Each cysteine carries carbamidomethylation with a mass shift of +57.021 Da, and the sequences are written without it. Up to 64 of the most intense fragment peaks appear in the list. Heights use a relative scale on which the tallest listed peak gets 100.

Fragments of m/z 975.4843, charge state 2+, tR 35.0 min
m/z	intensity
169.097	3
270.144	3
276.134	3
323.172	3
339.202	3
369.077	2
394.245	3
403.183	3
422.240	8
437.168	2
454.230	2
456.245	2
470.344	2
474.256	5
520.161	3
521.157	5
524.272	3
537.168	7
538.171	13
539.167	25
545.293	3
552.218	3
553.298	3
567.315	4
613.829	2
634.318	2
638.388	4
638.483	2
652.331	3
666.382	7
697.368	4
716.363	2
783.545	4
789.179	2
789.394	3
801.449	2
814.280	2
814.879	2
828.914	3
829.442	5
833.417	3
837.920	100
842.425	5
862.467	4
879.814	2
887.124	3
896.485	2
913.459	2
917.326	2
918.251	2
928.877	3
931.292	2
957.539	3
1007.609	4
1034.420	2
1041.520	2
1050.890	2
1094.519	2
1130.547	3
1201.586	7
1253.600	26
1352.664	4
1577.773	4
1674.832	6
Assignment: FQPPQVPDQAPAEAPTEK
Est. probability: 0.99
Chemical formula: C87H132N22O29; Mass error: +0.5 ppm; Intensity explained: 52%; Backbone bonds with an ion: 9 of 17; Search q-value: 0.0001; Precursor neutral mass: 1948.954 Da; Order not shown by the fragments: F1-Q2, P4-Q5, P7-D8, P11-E13, P15-K18
What each peak is: 837.92 = y16++; 1253.60 = y12; 422.24 = int. PPQV; 842.43 = y8; 474.26 = y4; 1577.77 = y15; 1352.66 = y13; 697.37 = b6; 276.13 = b2; 789.39 = y15++; 169.10 = int. AP; 323.17 = int. QPP; 545.29 = y5; 270.14 = int. APT; 828.91 = y16-H2O++; 1041.52 = y10; 634.32 = int. PPQVPD; 913.46 = y9; 456.25 = y4-H2O

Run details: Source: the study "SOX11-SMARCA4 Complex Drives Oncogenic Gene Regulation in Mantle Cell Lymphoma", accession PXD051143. Taxonomy: Homo sapiens. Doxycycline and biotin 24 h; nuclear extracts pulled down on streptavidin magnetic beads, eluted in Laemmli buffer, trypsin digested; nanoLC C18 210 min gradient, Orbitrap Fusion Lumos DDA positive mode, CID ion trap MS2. Experimental condition: strain: JVM2; material: nuclear protein extract; genotype: BioID2-SOX11 fusion; treatment: doxycycline 0.1 ug/mL and biotin 50 uM; time: 24 h; extract: streptavidin pull-down of biotinylated proteins. Digestion: trypsin. Instrument and fragmentation method: Orbitrap Fusion Lumos, HCD.